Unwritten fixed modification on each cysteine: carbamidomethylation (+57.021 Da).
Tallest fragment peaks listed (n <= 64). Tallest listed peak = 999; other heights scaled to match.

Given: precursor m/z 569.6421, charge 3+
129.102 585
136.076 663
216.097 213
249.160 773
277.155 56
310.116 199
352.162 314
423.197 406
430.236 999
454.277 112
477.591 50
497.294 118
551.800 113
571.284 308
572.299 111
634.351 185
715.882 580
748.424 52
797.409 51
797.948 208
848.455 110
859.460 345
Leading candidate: LYSQIKDPQHHGRK
Match confidence: probable
Alternative assignments: none in contention
Formula: C75H119N25O21 | Theoretical neutral mass: 1705.9012 Da | Precursor mass error: +1.9 ppm | Share of listed intensity explained: 74% | Bond coverage: 6 of 13 | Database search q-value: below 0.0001 | Protein's organism: Pseudomonas putida | Measured neutral mass: 1705.904 Da
Assigned peaks: y(7)++ (430.236); a(2) (249.160); imm. Y (136.076); y(1)-H2O (129.102); y(12)++ (715.882); y(7) (859.460); internal SQ (216.097); y(5) (634.351); y(4) (497.294); y(9)++ (551.800); b(7) (848.455); b(2) (277.155); y(13)++ (797.409); y(12)+++ (477.591)

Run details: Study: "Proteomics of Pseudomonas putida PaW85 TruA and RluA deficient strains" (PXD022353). Derived from Pseudomonas putida KT2440. Experimental condition: strain: PaW85 (KT2440 isogenic); material: whole cells; genotype: rluA deletion; medium: M9 glucose + casamino acids; time: mid-log phase. The protease here was trypsin. MS/MS acquired on LTQ Orbitrap XL.